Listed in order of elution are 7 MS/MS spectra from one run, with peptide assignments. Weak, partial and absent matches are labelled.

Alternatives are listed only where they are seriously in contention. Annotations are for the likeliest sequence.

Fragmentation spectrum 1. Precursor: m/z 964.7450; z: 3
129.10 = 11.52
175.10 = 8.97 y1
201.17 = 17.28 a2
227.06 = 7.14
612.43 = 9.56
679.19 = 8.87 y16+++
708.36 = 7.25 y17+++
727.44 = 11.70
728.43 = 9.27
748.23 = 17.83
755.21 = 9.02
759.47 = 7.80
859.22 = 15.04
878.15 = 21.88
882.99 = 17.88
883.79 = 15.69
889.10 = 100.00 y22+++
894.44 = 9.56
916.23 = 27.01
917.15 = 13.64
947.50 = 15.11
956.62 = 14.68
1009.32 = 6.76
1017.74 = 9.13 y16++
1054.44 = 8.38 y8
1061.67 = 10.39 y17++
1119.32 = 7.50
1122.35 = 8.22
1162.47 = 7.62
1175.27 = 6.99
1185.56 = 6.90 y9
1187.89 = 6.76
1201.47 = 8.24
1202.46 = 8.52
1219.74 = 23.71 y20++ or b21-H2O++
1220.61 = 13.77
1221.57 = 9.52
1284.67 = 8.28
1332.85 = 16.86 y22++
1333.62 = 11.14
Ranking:
  EVPEDSNSFESSHVYMHSDYN[+0.9840]VYR | 70%
  other | 30%
Measured neutral mass: 2891.213 Da

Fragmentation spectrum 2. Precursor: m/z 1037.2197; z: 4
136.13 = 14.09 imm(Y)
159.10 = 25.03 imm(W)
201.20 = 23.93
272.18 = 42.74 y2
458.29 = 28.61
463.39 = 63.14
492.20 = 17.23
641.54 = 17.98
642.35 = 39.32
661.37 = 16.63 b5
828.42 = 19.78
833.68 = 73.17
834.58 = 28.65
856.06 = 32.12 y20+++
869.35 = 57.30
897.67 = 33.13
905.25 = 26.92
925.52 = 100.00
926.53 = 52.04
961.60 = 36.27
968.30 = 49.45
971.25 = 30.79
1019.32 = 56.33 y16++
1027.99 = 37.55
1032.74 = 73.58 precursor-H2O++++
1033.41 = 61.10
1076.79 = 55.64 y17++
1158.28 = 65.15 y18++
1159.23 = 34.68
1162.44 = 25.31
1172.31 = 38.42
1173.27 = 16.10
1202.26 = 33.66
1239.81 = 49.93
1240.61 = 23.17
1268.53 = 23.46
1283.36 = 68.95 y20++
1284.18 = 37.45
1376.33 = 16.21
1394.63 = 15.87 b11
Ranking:
  FEDRIPTYEDQWSYYDDKQPYQPRPFEN[+0.9840]QHPR | 20%
  FEDRIPTYEDQWSYYDDKQPYQPRPFENQHPR as its M+1 isotope | 15%
  FEDRIPTYEDQWSYYDDKQPYQPRPFENQ[+0.9840]HPR | 15%
  FEDRIPTYEDQWSYYDDKQPYQ[+0.9840]PRPFENQHPR | 15%
  other | 35%
Measured neutral mass: 4144.850 Da

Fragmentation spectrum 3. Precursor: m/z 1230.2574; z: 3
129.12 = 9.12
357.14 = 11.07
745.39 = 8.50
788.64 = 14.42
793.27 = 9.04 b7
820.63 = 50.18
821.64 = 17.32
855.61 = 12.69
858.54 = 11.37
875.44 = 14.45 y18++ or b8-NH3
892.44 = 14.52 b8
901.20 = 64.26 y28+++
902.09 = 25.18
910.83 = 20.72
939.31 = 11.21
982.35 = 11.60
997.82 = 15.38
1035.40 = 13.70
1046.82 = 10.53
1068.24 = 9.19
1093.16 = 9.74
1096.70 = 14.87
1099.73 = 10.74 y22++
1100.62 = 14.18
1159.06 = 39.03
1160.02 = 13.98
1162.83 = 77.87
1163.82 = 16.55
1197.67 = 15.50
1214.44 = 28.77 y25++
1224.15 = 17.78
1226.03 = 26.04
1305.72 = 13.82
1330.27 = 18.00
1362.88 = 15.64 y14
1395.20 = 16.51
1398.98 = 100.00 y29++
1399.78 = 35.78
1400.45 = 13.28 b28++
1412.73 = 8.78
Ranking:
  TYNTNAQVPDSAGTATAYLCGVKANEGTVGVSAATER[+0.9840] | 25%
  TYNTNAQVPDSAGTATAYLCGVKAN[+0.9840]EGTVGVSAATER | 10%
  other | 65%
Too few site-determining ions to place the modification firmly.
Measured neutral mass: 3687.750 Da

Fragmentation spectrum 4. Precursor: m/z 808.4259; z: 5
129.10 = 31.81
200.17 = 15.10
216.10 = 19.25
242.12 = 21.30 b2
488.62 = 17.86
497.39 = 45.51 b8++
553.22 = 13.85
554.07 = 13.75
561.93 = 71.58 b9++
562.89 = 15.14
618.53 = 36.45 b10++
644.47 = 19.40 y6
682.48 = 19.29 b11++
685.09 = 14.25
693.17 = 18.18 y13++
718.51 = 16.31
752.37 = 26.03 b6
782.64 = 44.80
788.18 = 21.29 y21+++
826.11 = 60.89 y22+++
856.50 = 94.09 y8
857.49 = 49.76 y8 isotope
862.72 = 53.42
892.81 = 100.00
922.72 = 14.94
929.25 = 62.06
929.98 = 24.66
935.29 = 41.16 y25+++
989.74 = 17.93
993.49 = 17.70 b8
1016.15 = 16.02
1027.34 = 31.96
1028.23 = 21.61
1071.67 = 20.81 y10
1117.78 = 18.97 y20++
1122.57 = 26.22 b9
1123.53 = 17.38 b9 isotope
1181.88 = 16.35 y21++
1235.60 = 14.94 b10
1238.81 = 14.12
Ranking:
  KLHDEEIQELQAQIQEQHVQIDVDVSKPDLTAALR as its M+1 isotope | 85%
  other | 15%
Modifications: none
Elemental formula: C174H286N50O60
Calculated mass: 4036.0865 Da
Species: Mus musculus
Measured neutral mass: 4037.093 Da (M+1 peak)

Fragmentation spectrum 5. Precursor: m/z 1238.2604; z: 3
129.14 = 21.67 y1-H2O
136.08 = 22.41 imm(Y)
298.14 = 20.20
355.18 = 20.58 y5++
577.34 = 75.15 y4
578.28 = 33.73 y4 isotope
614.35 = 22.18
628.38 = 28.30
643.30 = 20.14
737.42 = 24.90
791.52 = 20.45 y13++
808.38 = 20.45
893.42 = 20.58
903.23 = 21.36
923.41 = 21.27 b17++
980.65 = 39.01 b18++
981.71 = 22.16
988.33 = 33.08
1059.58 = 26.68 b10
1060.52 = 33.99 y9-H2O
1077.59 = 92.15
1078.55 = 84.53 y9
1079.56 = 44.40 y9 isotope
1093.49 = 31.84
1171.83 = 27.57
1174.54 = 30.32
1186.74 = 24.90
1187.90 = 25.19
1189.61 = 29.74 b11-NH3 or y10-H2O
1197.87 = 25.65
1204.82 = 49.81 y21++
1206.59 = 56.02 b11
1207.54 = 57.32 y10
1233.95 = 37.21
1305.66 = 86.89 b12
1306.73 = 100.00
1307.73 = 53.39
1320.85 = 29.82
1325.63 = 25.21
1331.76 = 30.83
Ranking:
  KIGYNPDTVAFVPISGWNGDNM[+15.9949]LEPSAN[+0.9840]MPWFK | 30%
  KIGYNPDTVAFVPISGWNGDNM[+15.9949]LEPSANMPWFK as its M+1 isotope | 30%
  KIGYNPDTVAFVPISGWN[+0.9840]GDNM[+15.9949]LEPSANMPWFK | 10%
  other | 30%
Measured neutral mass: 3711.759 Da

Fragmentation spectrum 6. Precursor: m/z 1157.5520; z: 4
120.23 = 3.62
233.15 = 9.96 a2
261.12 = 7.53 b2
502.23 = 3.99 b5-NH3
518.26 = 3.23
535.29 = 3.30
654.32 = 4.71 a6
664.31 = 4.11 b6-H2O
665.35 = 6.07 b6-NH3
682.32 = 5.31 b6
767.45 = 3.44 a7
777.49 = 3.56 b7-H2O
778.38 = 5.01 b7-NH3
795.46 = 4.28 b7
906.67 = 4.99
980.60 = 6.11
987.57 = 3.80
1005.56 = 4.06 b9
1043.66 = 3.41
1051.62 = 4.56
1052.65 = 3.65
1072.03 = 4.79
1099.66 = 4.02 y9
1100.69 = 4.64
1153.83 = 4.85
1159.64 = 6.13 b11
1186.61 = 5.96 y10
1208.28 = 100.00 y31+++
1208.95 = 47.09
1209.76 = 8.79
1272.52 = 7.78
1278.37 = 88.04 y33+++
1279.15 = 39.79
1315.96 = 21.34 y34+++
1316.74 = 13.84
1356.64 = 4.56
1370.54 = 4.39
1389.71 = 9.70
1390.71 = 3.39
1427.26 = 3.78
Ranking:
  FLSNGYIPIPGQQDKDNFQETMEAMHIMGFSHEEILSMLK as its M+1 isotope | 80%
  other | 20%
Measured neutral mass: 4626.179 Da (M+1 peak)

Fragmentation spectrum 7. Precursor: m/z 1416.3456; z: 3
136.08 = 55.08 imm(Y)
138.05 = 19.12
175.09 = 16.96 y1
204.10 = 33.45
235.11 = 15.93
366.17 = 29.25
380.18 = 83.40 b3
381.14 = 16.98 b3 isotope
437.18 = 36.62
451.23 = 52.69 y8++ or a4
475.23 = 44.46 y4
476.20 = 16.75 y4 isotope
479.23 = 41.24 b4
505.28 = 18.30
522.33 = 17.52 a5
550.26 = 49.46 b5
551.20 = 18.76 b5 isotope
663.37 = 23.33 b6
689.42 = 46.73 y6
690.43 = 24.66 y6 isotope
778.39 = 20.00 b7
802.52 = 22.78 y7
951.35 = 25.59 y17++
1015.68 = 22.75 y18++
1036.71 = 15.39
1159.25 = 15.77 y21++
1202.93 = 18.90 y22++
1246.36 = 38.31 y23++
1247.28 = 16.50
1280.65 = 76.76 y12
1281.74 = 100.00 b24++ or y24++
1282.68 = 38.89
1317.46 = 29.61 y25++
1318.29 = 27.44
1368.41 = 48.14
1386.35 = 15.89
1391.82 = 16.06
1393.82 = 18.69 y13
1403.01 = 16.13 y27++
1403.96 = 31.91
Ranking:
  LCYVALDFEQEMATAASSSSLEKSYELPD[-18.0106]GQVITIGNER | 80%
  other | 20%
Measured neutral mass: 4246.015 Da

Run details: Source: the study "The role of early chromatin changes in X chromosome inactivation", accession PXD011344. Sample from Mus musculus. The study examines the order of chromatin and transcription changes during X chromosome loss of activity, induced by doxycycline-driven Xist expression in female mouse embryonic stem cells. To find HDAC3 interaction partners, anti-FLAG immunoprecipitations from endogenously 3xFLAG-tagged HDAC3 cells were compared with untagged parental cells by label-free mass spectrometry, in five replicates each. Conditions of this sample: strain: TX1072 female embryonic stem cell line or derived clone; material: embryonic stem cell nuclear extract; extract: anti-FLAG immunoprecipitation, on-bead digest. Cleaved with trypsin. MS/MS on Orbitrap Fusion, fragmentation by HCD. MS2 resolution: low (0.5 m/z tolerance).